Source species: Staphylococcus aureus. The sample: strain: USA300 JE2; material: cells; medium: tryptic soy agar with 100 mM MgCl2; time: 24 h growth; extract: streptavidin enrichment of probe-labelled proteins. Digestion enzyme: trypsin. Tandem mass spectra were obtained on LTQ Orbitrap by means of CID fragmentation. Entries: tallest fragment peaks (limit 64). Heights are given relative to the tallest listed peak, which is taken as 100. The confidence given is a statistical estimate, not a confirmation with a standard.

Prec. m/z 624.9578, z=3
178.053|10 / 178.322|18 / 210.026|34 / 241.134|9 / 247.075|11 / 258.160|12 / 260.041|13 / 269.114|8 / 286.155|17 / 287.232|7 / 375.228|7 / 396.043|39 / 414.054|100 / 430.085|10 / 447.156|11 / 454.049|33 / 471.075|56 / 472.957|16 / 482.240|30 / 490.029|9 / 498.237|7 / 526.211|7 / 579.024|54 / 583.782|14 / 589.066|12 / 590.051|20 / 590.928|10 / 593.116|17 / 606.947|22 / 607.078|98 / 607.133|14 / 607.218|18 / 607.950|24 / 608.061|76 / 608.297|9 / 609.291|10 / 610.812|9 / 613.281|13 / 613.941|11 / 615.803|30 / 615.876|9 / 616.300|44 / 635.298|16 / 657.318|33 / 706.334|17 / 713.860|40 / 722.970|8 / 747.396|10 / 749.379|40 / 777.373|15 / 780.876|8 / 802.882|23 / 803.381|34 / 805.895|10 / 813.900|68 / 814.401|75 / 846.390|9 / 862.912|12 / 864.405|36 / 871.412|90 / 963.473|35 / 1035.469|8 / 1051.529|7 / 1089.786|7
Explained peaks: 269.114 y2, 583.782 y10^2, 657.318 y11^2, 713.860 y12^2, 749.379 y13^2, 813.900 y14^2, 871.412 y15^2, 247.075 b2, 447.156 b4, 802.882 b14^2, 846.390 b15^2, 803.381 b14^2+i, 814.401 y14^2+i
Peptide matches:
#1 MDEALFAEHLNHPVSY [99%]
Elemental formula: C84H121N21O26S | Monoisotopic mass: 1871.8512 Da | Intensity explained: 29% | Bonds covered: 8 of 15 | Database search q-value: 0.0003 | Measured neutral mass: 1871.852 Da | Cleavage: one end was not made by the enzyme